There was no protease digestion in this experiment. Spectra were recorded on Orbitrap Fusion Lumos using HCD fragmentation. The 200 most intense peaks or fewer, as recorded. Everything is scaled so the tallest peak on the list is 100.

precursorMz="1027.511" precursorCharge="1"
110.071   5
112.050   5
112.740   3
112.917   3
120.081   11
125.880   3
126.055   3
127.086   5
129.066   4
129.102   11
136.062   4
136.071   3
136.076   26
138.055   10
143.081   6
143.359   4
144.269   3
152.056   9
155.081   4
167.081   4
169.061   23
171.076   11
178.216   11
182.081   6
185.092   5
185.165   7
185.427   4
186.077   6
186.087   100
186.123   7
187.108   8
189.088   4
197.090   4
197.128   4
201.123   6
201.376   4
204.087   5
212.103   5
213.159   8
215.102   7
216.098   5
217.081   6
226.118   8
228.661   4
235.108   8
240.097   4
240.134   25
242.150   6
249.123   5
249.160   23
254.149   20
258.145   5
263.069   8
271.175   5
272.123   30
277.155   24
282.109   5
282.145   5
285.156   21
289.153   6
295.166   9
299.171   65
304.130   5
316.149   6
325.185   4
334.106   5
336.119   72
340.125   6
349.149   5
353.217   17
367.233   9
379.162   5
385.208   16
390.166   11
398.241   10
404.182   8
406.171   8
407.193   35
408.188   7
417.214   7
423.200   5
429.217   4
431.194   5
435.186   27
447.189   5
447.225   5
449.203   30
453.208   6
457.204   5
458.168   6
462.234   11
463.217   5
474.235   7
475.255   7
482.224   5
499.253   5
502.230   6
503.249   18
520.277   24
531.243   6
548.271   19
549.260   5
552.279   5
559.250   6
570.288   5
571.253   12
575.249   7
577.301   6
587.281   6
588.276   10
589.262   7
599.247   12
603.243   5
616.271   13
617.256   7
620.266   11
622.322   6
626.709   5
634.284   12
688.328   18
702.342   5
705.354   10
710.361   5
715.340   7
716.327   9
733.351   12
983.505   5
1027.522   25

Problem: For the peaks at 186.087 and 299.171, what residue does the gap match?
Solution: Between the peaks lies a gap of 113.084, matching leucine or isoleucine (L/I), for which the residue mass is 113.084.

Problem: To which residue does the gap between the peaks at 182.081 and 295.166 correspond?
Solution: For a gap of 113.085, the match is leucine or isoleucine (L/I), with residue mass 113.084.

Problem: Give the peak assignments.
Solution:
136.076 → Y immonium
182.081 → y1
186.087 → b2
271.175 → a3
272.123 → int(GDV)
277.155 → y2-H2O
295.166 → y2
299.171 → b3
336.119 → int(YGD)
385.208 → int(GDVL)
435.186 → int(YGDV)
449.203 → int(IYGD)
462.234 → b4
502.230 → b5-NH3
548.271 → y5-H2O
616.271 → b6-H2O
617.256 → b6-NH3
634.284 → b6
705.354 → a7
715.340 → b7-H2O
716.327 → b7-NH3
733.351 → b7

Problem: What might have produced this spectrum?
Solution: {"GQIYGDVLY": 0.99}

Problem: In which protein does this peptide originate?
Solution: 3-beta-hydroxysteroid-Delta(8),Delta(7)-isomerase (EBP, Q15125), residues 157 to 165.

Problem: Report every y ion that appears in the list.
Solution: y1 and y2.

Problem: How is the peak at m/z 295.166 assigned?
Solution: The ion at m/z 295.166 is y2, corresponding to the last 2 residues (LY), charge 1+.

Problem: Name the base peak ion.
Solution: That peak, m/z 186.087, is b2: the first 2 residues (GQ), charge 1+.